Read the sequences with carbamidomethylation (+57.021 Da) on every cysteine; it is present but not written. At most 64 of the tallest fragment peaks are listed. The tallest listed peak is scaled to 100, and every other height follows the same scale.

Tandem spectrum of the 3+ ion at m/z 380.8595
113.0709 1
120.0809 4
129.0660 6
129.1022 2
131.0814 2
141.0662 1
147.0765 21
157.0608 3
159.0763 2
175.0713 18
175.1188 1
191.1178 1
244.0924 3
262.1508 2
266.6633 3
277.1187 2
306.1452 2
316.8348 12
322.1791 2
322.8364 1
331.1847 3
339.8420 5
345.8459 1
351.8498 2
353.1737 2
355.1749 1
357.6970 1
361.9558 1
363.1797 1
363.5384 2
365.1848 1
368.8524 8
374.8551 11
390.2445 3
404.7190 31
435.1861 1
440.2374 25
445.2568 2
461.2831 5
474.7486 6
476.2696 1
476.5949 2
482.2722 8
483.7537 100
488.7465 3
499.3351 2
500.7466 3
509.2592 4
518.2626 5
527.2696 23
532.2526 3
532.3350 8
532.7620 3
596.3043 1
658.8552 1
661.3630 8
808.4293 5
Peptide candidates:
1. SSSAFEAAKSR - confident
Mods: none
Precursor error: -0.4 ppm
Share of listed intensity explained: 77%
Observed mass: 1139.557 Da
Stretches of unproven order: none
Annotated peaks:
120.0809  F immonium
131.0814  int(SA-CO)
141.0662  int(SA-H2O)
147.0765  a2
157.0608  b2-H2O
159.0763  int(SA)
175.0713  b2
175.1188  y1
244.0924  b3-H2O
262.1508  y2
266.6633  y5++
277.1187  int(FE)
306.1452  int(SAF)
322.1791  y6-H2O++
322.8364  y9+++
331.1847  y6++
351.8498  y10+++
374.8551  precursor-H2O+++
390.2445  y3
404.7190  y7++
435.1861  int(SAFE)
440.2374  y8++
461.2831  y4
474.7486  y9-H2O++
483.7537  y9++
518.2626  y10-H2O++
527.2696  y10++
661.3630  y6
808.4293  y7

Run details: Sample details: run type: standard. Fragmentation was carried out by HCD. No biological sample was used; the peptides were synthesised.